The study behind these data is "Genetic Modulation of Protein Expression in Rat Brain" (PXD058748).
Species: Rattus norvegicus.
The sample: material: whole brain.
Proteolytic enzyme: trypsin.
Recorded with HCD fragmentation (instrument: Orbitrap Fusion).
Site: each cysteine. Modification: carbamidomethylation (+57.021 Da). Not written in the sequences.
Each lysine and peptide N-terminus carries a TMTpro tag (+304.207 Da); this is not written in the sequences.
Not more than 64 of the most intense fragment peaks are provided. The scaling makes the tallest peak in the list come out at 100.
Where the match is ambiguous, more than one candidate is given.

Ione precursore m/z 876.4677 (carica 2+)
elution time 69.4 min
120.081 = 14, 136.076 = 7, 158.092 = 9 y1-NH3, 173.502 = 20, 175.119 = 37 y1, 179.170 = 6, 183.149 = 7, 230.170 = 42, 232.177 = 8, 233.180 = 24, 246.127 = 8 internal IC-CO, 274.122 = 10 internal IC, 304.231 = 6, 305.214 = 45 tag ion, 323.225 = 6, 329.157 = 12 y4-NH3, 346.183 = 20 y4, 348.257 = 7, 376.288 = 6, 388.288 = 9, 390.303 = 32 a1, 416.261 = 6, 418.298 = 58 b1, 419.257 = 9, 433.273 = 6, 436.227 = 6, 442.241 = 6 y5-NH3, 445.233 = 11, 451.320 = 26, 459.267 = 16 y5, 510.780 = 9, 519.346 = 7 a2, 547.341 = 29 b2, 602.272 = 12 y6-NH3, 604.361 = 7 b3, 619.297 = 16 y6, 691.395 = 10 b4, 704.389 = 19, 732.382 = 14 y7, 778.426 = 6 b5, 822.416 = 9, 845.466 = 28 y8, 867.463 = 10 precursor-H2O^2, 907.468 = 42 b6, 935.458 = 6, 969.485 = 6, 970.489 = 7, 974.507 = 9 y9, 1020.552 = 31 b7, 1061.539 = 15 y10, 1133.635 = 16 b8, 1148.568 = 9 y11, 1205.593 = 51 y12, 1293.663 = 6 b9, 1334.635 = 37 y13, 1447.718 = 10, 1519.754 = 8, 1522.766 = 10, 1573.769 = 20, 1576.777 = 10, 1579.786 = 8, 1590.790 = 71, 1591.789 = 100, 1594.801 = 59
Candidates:
1) LEGSSEIICLGGGR: high, 99%
Calculated monoisotopic mass: 1750.9208 Da; Mass error: +0.0 ppm; Matched intensity: 51%; Backbone bonds with an ion: 11 of 13; Precursor neutral mass: 1750.921 Da; Order not fixed by the main ion series: none